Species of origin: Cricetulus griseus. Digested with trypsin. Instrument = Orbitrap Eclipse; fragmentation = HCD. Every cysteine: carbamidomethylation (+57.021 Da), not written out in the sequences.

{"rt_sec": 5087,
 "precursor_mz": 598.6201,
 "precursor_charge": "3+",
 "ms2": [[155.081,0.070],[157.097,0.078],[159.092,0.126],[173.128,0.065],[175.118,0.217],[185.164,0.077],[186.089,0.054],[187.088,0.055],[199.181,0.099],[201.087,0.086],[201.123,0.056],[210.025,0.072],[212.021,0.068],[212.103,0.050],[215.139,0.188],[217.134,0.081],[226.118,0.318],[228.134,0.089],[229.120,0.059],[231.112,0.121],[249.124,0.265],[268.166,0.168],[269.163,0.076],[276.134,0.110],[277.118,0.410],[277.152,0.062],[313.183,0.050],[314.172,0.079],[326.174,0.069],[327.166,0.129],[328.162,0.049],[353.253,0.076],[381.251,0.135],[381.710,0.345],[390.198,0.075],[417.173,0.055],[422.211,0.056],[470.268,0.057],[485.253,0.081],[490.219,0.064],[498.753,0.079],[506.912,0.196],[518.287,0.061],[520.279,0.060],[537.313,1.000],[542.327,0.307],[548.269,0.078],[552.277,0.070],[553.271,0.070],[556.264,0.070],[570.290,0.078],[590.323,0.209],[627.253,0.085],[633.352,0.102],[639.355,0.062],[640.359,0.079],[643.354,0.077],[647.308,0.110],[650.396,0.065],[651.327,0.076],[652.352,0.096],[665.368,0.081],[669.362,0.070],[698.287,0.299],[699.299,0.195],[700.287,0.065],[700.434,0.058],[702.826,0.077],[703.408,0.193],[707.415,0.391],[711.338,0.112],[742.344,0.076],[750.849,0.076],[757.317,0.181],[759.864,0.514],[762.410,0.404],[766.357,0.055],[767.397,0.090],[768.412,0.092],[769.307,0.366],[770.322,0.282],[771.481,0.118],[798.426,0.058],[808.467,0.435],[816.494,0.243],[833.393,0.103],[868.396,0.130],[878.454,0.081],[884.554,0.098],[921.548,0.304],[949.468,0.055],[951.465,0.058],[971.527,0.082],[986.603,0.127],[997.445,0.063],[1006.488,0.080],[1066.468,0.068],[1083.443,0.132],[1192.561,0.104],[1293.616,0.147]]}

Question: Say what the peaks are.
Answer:
518.287 y4+
665.368 y5+ +F
762.410 y6+ +P
381.710 y6++
1006.488 y8+ +ED
1192.561 y9+ +W
1293.616 y10+ +T
647.308 y10++
711.338 y11++ +Q
759.864 y12++ +P
506.912 y12+++
833.393 y13++ +F
276.134 b3+ +GAF
702.826 y11-NH3++
750.849 y12-H2O++
159.092 imm(W)

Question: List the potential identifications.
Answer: {"GAFPQTWEDPFQKDK": "near certain"}